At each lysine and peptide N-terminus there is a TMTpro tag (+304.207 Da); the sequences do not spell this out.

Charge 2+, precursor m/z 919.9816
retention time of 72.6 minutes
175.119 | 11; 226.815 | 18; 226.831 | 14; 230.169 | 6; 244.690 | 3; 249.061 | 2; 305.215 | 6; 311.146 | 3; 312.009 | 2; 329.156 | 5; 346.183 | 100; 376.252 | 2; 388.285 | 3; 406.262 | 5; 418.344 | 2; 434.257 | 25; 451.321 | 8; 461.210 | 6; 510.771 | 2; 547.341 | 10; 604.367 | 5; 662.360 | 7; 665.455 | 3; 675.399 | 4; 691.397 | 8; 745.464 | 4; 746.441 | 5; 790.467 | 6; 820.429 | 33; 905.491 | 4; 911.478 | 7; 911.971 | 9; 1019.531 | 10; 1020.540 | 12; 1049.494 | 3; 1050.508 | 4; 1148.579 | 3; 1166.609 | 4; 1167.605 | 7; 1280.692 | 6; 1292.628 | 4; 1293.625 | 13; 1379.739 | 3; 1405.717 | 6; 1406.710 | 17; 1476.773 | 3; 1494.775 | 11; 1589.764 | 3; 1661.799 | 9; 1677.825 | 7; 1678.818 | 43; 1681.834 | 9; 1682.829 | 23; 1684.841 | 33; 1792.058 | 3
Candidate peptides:
#1 ELGSVNDFIVDGNR [almost certain, 99%]
Chemical formula: C73[13C]7H128N20[15N]2O27
Monoisotopic mass: 1837.9495 Da
Explained intensity: 48%
Bond coverage: 10 of 13
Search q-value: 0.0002
Observed mass: 1837.949 Da
Order taken from the database: N6-D7, I9-V10, G12-N13
What each peak is:
  346.183 y3
  820.429 y7
  434.257 b1
  1020.540 b7 iso1
  175.119 y1
  1019.531 b7
  547.341 b2
  691.397 b4
  911.478 parent-NH3++
  790.467 b5
  461.210 y4
  305.215 tag ion
  1405.717 y13
  604.367 b3
  406.262 a1
  329.156 y3-NH3
  1166.609 b8
  1292.628 y12
  1049.494 y9
  1148.579 y10
  1476.773 b11-NH3

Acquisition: Protease for the digest: trypsin. Run on Orbitrap Fusion Lumos.